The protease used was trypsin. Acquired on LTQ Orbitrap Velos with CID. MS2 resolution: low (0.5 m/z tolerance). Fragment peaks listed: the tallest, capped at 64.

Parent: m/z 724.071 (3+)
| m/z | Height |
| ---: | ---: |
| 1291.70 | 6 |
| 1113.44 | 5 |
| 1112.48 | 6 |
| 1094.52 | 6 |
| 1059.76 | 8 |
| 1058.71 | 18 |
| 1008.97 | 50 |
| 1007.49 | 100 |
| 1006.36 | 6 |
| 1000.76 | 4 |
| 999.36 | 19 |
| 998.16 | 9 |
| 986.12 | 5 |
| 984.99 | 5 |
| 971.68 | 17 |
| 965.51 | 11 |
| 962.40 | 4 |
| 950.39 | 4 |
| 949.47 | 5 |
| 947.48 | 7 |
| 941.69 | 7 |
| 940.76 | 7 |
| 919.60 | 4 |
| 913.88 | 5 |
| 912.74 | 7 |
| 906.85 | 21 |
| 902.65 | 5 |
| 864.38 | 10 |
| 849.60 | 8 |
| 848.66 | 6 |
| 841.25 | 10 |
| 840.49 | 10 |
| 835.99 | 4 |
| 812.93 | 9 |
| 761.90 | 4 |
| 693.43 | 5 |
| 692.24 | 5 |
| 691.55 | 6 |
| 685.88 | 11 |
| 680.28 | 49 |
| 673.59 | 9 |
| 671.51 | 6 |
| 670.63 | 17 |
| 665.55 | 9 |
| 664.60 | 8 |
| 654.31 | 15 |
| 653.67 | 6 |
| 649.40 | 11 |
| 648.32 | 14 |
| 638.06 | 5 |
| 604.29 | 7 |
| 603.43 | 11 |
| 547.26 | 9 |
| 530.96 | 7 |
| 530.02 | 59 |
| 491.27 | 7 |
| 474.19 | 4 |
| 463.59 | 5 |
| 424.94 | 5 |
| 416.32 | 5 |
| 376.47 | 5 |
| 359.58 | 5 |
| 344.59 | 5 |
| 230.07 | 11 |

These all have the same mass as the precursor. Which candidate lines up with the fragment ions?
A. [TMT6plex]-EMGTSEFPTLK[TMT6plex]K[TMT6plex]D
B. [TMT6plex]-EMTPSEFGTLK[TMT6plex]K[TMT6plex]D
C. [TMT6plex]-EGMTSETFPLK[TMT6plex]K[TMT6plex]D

C

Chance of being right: 0.99
Ion assignments: [(491.27, "y_2"), (848.66, "y_3"), (424.94, "y_3²⁺"), (1058.71, "y_5"), (530.02, "y_5²⁺"), (603.43, "y_6²⁺"), (654.31, "y_7²⁺"), (761.90, "y_9²⁺"), (812.93, "y_10²⁺"), (906.85, "y_12²⁺"), (416.32, "b_2"), (547.26, "b_3"), (648.32, "b_4"), (864.38, "b_6"), (965.51, "b_7"), (1112.48, "b_8"), (840.49, "b_11²⁺"), (947.48, "b_7-H2O"), (1094.52, "b_8-H2O"), (1059.76, "y_5 iso1"), (1113.44, "b_8 iso1")]